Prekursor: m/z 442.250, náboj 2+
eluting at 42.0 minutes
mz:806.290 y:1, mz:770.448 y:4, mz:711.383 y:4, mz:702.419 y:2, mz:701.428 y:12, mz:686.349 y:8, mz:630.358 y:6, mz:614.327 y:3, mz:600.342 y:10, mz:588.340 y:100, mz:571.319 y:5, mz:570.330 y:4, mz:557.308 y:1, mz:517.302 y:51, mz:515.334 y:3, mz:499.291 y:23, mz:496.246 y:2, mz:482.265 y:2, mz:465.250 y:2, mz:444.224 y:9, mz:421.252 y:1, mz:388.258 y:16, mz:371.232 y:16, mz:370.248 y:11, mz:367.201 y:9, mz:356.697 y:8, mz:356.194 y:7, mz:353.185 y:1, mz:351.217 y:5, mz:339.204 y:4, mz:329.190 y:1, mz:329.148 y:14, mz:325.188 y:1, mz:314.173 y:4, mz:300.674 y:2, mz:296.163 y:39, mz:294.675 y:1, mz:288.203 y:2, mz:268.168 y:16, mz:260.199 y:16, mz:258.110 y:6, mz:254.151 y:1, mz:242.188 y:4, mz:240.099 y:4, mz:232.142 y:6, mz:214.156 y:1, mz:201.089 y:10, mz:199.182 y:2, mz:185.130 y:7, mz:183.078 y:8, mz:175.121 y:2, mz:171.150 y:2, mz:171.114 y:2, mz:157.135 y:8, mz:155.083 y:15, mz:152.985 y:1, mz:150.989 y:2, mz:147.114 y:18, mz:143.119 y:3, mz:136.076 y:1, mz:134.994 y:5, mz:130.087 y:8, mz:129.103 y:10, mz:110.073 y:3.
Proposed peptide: [-17.0265]-QALAEQLK
Confidence in the match: almost certain, 99%
Monoisotopic mass: 882.4811 Da; From protein: E3 UFM1-protein ligase 1 (UFL1, O94874); Taxon: Homo sapiens; Precursor neutral mass: 882.485 Da; Order not fixed by the main ion series: Q1-A2
Peak labels:
y1-H2O 129.103
y1-NH3 130.087
y1 147.114
a2 155.083
internal-AL-CO 157.135
b2 183.078
internal-AL 185.130
internal-AE 201.089
internal-EQ-H2O 240.099
y2-H2O 242.188
internal-EQ 258.110
y2 260.199
a3 268.168
y5(2+) 294.675
b3 296.163
internal-LAE 314.173
internal-AEQ 329.148
a4 339.204
y6(2+) 351.217
b4 367.201
y3-H2O 370.248
y3-NH3 371.232
y3 388.258
b5 496.246
y4-H2O 499.291
y4 517.302
y5-H2O 570.330
y5-NH3 571.319
y5 588.340
y6 701.428

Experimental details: Sample species: Homo sapiens. Digestion enzyme: trypsin. Fragmentation was done with HCD.